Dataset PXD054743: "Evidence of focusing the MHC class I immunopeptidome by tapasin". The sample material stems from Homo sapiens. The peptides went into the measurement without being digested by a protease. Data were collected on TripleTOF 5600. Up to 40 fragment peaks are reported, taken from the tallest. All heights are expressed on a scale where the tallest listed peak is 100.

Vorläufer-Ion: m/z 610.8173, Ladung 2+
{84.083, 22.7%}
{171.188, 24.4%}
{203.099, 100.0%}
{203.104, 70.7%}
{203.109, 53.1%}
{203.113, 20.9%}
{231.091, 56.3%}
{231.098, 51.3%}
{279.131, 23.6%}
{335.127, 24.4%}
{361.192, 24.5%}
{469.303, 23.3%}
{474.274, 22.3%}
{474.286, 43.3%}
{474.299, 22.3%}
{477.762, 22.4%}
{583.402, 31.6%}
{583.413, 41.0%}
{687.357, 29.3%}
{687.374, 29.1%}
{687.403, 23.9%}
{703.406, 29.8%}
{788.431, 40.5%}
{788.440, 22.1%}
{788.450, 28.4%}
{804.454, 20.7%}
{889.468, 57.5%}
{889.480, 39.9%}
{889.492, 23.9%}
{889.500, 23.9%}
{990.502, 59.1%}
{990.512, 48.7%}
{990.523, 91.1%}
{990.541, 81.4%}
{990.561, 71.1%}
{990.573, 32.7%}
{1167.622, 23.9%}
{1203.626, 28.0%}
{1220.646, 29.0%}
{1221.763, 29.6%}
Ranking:
1) TETTTNVLRW [99%]
Modifications: none | Calculated mass: 1219.6197 Da | Error: +0.3 ppm | Matched intensity: 22% | Backbone bonds with an ion: 6 of 9 | Organism: Homo sapiens | Residues whose order the peaks leave open: T1-E2, N6-V7, R9-W10
What each peak is:
- 361.192: y2
- 474.286: y3
- 687.403: y5
- 788.440: y6
- 889.492: y7
- 990.541: y8
- 231.098: b2
- 203.104: a2